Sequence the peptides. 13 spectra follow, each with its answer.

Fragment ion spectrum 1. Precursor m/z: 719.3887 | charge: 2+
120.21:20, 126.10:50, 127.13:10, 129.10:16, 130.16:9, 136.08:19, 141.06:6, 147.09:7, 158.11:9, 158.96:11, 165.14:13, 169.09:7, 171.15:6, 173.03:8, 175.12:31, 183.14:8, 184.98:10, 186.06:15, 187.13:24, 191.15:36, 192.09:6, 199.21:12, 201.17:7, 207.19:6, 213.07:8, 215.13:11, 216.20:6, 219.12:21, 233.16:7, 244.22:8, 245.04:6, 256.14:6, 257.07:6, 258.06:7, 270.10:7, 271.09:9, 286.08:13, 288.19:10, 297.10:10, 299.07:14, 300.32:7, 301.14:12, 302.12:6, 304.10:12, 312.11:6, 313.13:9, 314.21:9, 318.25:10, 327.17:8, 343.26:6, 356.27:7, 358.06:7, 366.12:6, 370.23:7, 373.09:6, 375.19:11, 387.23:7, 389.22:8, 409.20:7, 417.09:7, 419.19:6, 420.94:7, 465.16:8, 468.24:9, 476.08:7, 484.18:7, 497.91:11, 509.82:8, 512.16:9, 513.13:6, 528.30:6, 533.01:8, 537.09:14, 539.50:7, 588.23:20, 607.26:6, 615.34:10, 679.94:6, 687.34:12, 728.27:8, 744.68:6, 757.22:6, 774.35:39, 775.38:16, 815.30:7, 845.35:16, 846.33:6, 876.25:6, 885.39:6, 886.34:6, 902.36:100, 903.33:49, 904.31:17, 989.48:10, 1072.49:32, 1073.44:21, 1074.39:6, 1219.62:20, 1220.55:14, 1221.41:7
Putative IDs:
* AFFK[Acetyl]GAWSNVLR | confident, 99%
Error: +4.4 ppm
Assignments: y1+ (175.12), y2+ (288.19), y3+ (387.23), y5+ (588.23), y6+ (774.35), y7+ (845.35), y8+ (902.36), y9+ (1072.49), y10+ (1219.62), b2+ (219.12), b3+ (366.12), y1-NH3+ (158.11), y2-H2O+ (270.10), y2-NH3+ (271.09), y3-NH3+ (370.23), y4-NH3+ (484.18), y6-NH3+ (757.22), y8-NH3+ (885.39), b2-H2O+ (201.17), a2+ (191.15), Imm-W (158.96), y6+ isotope (775.38), y7+ isotope (846.33), y8+ isotope (903.33), y9+ isotope (1073.44), y10+ isotope (1220.55)

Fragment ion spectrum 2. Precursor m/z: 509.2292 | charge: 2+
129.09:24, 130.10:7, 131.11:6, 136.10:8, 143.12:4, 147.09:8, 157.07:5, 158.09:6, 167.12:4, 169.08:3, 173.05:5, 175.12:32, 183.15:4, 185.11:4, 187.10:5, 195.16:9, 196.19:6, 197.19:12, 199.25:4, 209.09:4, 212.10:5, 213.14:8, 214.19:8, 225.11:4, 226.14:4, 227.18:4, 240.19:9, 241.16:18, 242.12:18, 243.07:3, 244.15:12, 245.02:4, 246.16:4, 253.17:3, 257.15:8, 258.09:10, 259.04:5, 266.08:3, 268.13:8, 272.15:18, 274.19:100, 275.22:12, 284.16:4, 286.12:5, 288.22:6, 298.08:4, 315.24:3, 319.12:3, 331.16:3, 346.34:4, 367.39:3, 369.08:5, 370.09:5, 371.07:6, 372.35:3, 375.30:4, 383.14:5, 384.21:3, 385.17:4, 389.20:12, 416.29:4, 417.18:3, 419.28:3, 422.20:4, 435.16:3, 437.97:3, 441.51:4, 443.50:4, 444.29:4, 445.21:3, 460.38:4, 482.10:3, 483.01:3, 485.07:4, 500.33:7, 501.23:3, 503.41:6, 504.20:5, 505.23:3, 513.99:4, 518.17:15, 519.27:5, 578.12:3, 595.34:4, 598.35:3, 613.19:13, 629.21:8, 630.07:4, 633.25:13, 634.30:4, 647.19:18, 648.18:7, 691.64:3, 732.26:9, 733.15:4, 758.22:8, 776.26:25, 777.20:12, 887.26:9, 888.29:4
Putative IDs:
* [Acetyl]-AQEEEDVR | confident, 99%
Error: +2.7 ppm
Assignments: y1+ (175.12), y2+ (274.19), y3+ (389.20), y4+ (518.17), y5+ (647.19), y6+ (776.26), b2+ (242.12), b5+ (629.21), y1-H2O+ (157.07), y1-NH3+ (158.09), y2-NH3+ (257.15), b2-NH3+ (225.11), a2+ (214.19), y4+ isotope (519.27), b5+ isotope (630.07), y5+ isotope (648.18), y6+ isotope (777.20)

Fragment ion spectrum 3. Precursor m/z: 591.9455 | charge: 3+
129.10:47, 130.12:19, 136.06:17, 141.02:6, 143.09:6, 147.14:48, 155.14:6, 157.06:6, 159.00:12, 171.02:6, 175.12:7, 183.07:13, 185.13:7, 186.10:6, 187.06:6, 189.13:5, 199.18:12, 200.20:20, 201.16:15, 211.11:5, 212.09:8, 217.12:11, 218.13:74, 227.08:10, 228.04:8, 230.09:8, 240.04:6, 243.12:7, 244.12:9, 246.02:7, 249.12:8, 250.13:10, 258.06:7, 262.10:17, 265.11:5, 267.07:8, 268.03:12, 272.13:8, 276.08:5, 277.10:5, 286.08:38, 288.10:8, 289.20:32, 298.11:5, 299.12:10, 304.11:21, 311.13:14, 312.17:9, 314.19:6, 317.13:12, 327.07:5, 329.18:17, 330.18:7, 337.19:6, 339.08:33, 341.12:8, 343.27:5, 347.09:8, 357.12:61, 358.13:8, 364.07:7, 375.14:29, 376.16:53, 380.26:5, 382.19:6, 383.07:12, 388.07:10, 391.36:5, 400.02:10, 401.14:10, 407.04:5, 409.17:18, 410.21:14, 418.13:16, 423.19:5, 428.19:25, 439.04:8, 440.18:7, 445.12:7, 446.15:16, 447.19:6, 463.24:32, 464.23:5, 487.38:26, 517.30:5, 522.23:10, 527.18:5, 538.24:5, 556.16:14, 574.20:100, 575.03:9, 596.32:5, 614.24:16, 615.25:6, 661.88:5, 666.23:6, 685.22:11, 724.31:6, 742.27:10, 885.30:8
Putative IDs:
* KMGAPEAGM[Oxidation]AEYLFDK | confident, 99%
Error: +1.9 ppm
Assignments: y1+ (147.14), y2+ (262.10), y3+ (409.17), y4+ (522.23), y7+ (885.30), b3+ (317.13), b3++ (159.00), b4+ (388.07), b6+ (614.24), b8+ (742.27), y1-H2O+ (129.10), y2-H2O+ (244.12), b3-H2O+ (299.12), a3+ (289.20), b7+ or y5+ (685.22), Imm-Y (136.06), b6+ isotope (615.25)

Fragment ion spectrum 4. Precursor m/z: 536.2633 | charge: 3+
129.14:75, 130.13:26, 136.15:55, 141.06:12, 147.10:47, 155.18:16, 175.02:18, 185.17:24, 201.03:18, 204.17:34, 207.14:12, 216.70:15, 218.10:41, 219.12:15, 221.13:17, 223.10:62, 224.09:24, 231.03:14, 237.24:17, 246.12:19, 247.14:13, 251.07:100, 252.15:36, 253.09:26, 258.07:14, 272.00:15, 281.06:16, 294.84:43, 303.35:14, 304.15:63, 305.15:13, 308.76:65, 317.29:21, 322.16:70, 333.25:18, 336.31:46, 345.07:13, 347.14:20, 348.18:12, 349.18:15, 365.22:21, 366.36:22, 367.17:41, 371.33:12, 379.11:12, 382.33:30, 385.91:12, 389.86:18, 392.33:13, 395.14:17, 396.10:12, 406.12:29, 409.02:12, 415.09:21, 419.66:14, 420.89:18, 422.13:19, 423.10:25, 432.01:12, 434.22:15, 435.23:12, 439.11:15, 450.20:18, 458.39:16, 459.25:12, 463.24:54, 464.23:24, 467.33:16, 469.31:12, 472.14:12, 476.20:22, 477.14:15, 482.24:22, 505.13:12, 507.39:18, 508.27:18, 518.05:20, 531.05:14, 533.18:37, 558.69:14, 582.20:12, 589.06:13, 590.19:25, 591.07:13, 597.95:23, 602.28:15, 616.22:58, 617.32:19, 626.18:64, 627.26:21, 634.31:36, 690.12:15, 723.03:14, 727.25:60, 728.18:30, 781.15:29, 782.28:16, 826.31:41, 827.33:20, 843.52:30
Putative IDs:
* HLAPGGTM[Oxidation]VTYGGMAK | confident, 99%
Error: +2.3 ppm
Assignments: y1+ (147.10), y2+ (218.10), y3+ (349.18), y4+ (406.12), y5+ (463.24), y6+ (626.18), y7+ (727.25), y8+ (826.31), b2+ (251.07), b3+ (322.16), b5+ (476.20), b6+ (533.18), b7+ (634.31), b3-H2O+ (304.15), b7-H2O+ (616.22), a2+ (223.10), Imm-Y (136.15), b7-H2O+ isotope (617.32), y6+ isotope (627.26), y7+ isotope (728.18), y8+ isotope (827.33)

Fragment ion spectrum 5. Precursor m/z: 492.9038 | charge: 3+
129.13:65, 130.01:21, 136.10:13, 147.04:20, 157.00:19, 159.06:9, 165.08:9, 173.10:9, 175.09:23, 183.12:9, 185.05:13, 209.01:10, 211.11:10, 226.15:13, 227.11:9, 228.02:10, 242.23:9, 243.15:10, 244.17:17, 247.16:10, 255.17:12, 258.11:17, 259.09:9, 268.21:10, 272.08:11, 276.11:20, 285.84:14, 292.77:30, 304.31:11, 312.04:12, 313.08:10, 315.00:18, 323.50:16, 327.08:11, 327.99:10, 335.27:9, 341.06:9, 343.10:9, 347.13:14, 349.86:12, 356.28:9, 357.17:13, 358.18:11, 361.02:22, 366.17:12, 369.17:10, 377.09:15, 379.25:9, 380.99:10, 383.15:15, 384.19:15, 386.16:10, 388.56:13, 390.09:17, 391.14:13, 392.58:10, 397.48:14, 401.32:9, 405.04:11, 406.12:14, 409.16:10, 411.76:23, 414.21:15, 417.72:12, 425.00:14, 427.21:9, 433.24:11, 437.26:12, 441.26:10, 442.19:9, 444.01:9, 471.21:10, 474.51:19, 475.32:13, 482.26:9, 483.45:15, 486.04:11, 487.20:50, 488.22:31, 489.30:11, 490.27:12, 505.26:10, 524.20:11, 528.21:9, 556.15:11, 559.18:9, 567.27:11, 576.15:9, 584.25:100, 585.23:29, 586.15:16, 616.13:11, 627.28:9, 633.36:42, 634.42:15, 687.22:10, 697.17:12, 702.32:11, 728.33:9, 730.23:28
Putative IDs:
* M[Oxidation]QNDM[Oxidation]KLPPSQR | confident, 99%
Error: +2.4 ppm
Assignments: y1+ (175.09), y4+ (487.20), y5+ (584.25), y5++ (292.77), b2+ or y7+++ (276.11), b3+ or y3+ (390.09), y5+ isotope (585.23)

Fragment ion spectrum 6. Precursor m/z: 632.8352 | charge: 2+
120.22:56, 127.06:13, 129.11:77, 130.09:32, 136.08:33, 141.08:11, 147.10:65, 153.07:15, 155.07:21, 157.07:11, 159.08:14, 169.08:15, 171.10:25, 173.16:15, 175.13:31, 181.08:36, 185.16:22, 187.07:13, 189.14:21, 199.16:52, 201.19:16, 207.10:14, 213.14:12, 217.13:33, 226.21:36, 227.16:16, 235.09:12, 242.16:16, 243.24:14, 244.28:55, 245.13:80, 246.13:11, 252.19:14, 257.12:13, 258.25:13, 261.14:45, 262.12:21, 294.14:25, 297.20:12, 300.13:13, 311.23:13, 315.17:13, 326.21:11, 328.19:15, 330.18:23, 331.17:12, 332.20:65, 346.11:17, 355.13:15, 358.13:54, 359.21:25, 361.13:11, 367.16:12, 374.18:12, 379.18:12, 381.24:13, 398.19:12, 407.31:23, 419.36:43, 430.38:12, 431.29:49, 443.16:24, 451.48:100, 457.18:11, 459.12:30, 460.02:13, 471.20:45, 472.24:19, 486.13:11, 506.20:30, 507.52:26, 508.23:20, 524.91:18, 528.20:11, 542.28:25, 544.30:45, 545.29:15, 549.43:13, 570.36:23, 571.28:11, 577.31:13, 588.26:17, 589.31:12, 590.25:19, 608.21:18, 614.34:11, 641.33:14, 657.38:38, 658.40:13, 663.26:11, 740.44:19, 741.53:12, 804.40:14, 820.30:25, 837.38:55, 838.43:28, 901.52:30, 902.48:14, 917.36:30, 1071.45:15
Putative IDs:
* ESFPM[Oxidation]ILVANK | confident, 99%
Error: +2.0 ppm
Assignments: y1+ (147.10), y2+ (261.14), y3+ (332.20), y4+ (431.29), y5+ (544.30), y6+ (657.38), y7+ (804.40), y8+ (901.52), y8++ (451.48), y9++ (524.91), b2+ (217.13), b5+ (608.21), y1-H2O+ (129.11), y3-NH3+ (315.17), b2-H2O+ (199.16), b3-H2O+ (346.11), b4-H2O+ (443.16), b5-H2O+ (590.25), a2+ (189.14), Imm-F (120.22), y5+ isotope (545.29), y6+ isotope (658.40), y8+ isotope (902.48)

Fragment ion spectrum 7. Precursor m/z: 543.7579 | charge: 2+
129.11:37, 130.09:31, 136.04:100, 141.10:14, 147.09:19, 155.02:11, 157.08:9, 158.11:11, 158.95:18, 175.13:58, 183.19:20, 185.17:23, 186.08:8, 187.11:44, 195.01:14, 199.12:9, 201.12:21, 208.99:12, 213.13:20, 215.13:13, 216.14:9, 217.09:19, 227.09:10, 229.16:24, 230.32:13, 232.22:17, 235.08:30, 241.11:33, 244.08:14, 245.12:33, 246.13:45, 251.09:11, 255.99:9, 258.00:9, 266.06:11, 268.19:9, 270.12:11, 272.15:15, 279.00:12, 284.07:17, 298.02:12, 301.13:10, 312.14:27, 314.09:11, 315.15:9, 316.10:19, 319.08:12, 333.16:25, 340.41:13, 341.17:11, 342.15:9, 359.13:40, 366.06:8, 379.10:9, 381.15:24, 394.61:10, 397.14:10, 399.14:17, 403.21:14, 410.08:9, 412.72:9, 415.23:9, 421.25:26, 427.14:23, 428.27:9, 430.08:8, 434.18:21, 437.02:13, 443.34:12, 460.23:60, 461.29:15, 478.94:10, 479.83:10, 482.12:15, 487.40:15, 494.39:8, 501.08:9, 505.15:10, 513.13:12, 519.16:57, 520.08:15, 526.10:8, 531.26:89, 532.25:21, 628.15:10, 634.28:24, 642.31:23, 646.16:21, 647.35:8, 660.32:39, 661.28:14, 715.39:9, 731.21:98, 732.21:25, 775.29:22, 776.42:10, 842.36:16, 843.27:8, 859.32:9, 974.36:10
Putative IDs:
* [Ammonia-loss]-QEADEATLAR | confident, 99%
Error: +2.1 ppm
Assignments: y1+ (175.13), y2+ (246.13), y3+ (359.13), y4+ (460.23), y5+ (531.26), y6+ (660.32), y7+ (775.29), b2+ (241.11), b3+ (312.14), b4+ (427.14), y1-H2O+ (157.08), y1-NH3+ (158.11), y6-H2O+ (642.31), b4-NH3+ (410.08), a2+ (213.13), a3+ (284.07), a4+ (399.14), b4+ isotope (428.27), y4+ isotope (461.29), y5+ isotope (532.25), y6+ isotope (661.28), y7+ isotope (776.42)

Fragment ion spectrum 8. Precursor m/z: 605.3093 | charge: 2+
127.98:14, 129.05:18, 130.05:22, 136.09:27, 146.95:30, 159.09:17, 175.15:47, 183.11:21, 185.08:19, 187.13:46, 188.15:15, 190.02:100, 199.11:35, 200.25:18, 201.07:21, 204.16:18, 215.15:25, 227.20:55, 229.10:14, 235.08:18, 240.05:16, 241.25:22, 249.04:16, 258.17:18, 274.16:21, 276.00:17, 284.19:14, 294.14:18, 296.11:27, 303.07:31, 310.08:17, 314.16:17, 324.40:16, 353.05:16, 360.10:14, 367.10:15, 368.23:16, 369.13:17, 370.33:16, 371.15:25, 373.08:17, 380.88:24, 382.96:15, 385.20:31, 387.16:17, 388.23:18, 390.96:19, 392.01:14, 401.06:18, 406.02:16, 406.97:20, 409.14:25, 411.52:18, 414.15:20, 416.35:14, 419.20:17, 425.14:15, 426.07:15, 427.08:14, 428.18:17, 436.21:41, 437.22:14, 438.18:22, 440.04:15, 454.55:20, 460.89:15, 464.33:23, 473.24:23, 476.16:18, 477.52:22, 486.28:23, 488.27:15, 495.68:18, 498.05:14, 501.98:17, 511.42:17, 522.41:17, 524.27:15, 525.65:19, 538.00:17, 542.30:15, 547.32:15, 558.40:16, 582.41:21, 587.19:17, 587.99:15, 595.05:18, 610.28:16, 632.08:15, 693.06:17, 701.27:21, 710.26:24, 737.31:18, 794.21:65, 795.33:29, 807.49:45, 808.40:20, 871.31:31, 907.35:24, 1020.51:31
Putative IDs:
* [Acetyl]-M[Oxidation]ILGYWNVR | confident, 99%
Error: +2.3 ppm
Assignments: y1+ (175.15), y2+ (274.16), y5+ (737.31), y6+ (794.21), y7+ (907.35), y8+ (1020.51), b1+ (190.02), b2+ (303.07), b4+ (473.24), y3-NH3+ (371.15), y3+ or a3+ (388.23), Imm-Y (136.09), Imm-W (159.09), y6+ isotope (795.33)

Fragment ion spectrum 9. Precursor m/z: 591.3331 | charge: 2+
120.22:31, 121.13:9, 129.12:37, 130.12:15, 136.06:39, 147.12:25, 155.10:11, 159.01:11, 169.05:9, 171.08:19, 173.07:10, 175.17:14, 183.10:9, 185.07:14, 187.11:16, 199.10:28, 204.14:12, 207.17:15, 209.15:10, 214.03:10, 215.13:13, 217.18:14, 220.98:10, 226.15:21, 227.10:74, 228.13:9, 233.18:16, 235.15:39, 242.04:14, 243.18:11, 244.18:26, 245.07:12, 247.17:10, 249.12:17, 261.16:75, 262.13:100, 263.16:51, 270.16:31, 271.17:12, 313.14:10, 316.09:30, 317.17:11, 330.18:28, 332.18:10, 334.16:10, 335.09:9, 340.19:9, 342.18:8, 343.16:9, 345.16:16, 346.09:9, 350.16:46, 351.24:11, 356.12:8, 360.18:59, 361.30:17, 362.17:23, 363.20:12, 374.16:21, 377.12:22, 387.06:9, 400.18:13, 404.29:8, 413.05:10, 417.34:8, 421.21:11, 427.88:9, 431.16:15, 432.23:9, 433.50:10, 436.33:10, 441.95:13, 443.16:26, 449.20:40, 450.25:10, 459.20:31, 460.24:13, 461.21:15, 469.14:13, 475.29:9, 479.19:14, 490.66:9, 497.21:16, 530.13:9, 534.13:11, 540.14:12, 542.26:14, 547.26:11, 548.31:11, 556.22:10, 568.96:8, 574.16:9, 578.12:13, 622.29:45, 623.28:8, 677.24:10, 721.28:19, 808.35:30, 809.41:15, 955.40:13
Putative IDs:
* [Acetyl]-AIFSVYVVNK | confident, 99%
Error: +2.1 ppm
Assignments: y1+ (147.12), y2+ (261.16), y3+ (360.18), y4+ (459.20), y5+ (622.29), y7+ (808.35), y8+ (955.40), b2+ (227.10), b3+ (374.16), b4+ (461.21), y1-H2O+ (129.12), y3-H2O+ (342.18), y3-NH3+ (343.16), b2-H2O+ (209.15), b3-H2O+ (356.12), b4-H2O+ (443.16), b5-H2O+ (542.26), a2+ (199.10), Imm-F (120.22), Imm-Y (136.06), y5+ isotope (623.28), y7+ isotope (809.41)

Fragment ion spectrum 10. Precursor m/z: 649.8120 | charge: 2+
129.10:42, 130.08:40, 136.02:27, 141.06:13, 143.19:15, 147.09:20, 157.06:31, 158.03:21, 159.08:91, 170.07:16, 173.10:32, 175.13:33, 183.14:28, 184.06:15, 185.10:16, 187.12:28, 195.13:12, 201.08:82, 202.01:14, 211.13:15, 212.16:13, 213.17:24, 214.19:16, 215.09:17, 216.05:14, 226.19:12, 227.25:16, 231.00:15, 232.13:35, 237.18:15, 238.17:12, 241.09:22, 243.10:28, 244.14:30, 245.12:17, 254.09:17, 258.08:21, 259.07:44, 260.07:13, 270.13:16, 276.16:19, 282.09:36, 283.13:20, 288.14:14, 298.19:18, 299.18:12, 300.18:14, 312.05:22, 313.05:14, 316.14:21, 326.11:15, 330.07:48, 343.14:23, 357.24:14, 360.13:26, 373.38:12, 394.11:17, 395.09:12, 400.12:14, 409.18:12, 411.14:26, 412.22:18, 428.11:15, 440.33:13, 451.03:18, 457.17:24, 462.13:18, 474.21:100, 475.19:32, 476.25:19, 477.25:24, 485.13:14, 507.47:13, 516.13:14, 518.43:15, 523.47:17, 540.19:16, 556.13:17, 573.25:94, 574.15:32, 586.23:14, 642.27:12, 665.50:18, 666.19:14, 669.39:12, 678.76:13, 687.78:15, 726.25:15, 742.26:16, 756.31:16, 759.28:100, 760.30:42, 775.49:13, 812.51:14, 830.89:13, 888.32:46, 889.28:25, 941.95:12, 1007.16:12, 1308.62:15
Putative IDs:
* [Ammonia-loss]-QVAEEWVNQGR | confident, 99%
Error: +3.3 ppm
Assignments: y1+ (175.13), y2+ (232.13), y3+ (360.13), y4+ (474.21), y5+ (573.25), y6+ (759.28), y7+ (888.32), b2+ (211.13), b3+ (282.09), b4+ (411.14), b5+ (540.19), b6+ (726.25), y1-H2O+ (157.06), y2-NH3+ (215.09), y3-NH3+ (343.14), y4-NH3+ (457.17), b4-NH3+ (394.11), a2+ (183.14), a3+ (254.09), Imm-W (159.08), y4+ isotope (475.19), y5+ isotope (574.15), y6+ isotope (760.30), y7+ isotope (889.28)

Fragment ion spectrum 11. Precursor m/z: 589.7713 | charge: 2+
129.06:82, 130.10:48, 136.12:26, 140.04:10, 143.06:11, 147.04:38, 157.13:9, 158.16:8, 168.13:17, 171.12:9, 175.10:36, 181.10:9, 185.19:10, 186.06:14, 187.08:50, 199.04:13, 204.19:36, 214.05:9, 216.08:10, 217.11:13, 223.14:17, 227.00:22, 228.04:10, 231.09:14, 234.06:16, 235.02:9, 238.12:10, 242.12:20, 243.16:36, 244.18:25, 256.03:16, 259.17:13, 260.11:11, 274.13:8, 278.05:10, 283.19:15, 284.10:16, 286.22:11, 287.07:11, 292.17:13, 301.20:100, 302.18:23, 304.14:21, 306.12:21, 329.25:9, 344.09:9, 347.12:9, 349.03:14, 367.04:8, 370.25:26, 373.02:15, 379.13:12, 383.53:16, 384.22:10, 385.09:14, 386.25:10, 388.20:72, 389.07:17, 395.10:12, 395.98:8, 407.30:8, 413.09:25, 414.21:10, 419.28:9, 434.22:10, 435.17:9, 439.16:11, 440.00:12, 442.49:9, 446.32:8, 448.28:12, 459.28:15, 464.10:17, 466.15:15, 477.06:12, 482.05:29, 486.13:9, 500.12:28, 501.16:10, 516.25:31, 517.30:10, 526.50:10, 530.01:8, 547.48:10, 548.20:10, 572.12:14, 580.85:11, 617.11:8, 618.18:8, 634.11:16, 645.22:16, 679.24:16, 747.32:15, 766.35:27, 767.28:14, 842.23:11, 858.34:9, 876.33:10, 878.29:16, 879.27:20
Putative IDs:
* [Gln->pyro-Glu]-QDGESYKSPGK | confident, 99%
Error: +2.5 ppm
Assignments: y1+ (147.04), y2+ (204.19), y3+ (301.20), y4+ (388.20), y5+ (516.25), y6+ (679.24), y7+ (766.35), b2+ (227.00), b3+ (284.10), b4+ (413.09), b5+ (500.12), b8+ (878.29), y1-H2O+ (129.06), y2-H2O+ (186.06), y2-NH3+ (187.08), b4-H2O+ (395.10), b6-H2O+ (645.22), a2+ (199.04), a3+ (256.03), a4+ (385.09), prec-H2O++ (580.85), Imm-Y (136.12), y4+ isotope (389.07), b5+ isotope (501.16), y5+ isotope (517.30), y7+ isotope (767.28)

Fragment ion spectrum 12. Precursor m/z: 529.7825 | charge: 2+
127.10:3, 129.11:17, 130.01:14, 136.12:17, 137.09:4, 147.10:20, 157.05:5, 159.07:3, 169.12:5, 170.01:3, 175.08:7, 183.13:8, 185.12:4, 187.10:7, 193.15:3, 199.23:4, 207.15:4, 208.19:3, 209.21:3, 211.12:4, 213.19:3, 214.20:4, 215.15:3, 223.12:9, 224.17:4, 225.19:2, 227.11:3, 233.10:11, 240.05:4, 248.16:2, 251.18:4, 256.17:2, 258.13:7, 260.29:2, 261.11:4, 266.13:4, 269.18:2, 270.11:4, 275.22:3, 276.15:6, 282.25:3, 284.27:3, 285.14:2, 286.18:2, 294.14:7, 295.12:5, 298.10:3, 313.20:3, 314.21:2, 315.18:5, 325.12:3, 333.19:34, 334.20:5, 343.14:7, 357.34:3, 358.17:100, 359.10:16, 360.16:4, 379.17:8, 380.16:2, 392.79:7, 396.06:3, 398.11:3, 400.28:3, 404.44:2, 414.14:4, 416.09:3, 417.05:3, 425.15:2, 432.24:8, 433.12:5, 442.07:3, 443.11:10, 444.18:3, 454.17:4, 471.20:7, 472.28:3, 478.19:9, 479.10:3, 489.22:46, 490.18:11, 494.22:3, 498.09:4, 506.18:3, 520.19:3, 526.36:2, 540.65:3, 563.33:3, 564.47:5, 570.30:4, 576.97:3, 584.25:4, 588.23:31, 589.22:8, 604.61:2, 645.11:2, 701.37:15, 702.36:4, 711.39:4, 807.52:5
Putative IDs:
* [Dehydrated]-EVM[Oxidation]IVGVGEK | confident, 99%
Error: +2.5 ppm
Assignments: y1+ (147.10), y2+ (276.15), y3+ (333.19), y4+ (432.24), y5+ (489.22), y6+ (588.23), y7+ (701.37), b2+ (211.12), b3+ (358.17), y1-H2O+ (129.11), y2-H2O+ (258.13), y3-H2O+ (315.18), b2-H2O+ (193.15), a2+ (183.13), b3+ isotope (359.10), y5+ isotope (490.18), y6+ isotope (589.22), y7+ isotope (702.36)

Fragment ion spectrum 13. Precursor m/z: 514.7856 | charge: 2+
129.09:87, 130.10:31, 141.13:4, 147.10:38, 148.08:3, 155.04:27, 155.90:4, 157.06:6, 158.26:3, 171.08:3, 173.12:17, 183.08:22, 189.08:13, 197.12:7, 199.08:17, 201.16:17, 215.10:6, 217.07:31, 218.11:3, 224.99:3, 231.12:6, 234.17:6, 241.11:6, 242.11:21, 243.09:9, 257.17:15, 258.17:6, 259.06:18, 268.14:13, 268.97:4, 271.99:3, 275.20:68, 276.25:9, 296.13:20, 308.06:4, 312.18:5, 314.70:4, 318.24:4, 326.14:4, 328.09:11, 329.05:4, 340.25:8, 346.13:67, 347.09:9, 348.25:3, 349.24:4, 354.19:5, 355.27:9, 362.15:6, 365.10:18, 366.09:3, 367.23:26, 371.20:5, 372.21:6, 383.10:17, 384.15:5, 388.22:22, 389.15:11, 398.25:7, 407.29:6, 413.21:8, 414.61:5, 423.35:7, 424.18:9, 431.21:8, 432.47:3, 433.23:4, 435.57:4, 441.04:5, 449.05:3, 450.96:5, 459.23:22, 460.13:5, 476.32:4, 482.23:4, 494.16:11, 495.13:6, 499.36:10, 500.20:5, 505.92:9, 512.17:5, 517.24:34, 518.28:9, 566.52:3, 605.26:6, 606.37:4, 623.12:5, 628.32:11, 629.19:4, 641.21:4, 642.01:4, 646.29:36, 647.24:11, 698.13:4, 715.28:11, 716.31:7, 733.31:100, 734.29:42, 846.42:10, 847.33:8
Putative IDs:
* [Ammonia-loss]-QALSEEIKK | confident, 99%
Error: +1.6 ppm
Assignments: y1+ (147.10), y2+ (275.20), y3+ (388.22), y4+ (517.24), y4++ (259.06), y5+ (646.29), y6+ (733.31), y6++ (367.23), y7+ (846.42), y8++ (459.23), b2+ (183.08), b3+ (296.13), b4+ (383.10), b5+ (512.17), b6+ (641.21), y1-H2O+ (129.09), y2-H2O+ (257.17), y3-NH3+ (371.20), y5-H2O+ (628.32), b4-H2O+ (365.10), b5-H2O+ (494.16), b6-H2O+ (623.12), a2+ (155.04), a3+ (268.14), prec-H2O++ (505.92), b4+ isotope (384.15), y4+ isotope (518.28), y5+ isotope (647.24), y6+ isotope (734.29)

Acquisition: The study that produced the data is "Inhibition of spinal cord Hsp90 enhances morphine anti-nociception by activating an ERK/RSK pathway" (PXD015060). Sample source (organism): Mus musculus. Tandem mass spectra were obtained on Orbitrap Fusion Lumos. Low-resolution MS/MS; allow 0.5 m/z on fragment masses.